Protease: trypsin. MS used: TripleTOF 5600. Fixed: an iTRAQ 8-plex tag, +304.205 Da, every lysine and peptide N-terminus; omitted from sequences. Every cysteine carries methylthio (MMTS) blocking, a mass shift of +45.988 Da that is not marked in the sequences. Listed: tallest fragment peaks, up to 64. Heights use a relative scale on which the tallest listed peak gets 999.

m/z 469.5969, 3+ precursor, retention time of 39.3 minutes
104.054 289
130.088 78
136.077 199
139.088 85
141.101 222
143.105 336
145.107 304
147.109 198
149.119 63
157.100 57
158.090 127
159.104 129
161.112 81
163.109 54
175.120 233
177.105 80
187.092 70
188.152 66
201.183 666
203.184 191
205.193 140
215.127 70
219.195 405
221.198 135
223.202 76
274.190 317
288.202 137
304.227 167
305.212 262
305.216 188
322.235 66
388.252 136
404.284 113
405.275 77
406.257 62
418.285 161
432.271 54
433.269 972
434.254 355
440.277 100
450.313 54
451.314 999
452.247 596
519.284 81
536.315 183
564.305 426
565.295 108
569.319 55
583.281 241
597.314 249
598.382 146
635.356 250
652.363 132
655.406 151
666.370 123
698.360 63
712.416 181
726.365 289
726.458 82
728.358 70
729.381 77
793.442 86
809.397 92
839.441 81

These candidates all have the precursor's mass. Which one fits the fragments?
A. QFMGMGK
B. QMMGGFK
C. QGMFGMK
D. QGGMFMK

Best fit: B

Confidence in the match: very strong, 99%
What each peak is: 104.054 = M immonium | 305.212 = whole tag | 405.275 = a1 | 433.269 = b1 | 451.314 = y1 | 536.315 = a2 | 564.305 = b2 | 598.382 = y2 | 655.406 = y3 | 712.416 = y4 | 809.397 = b5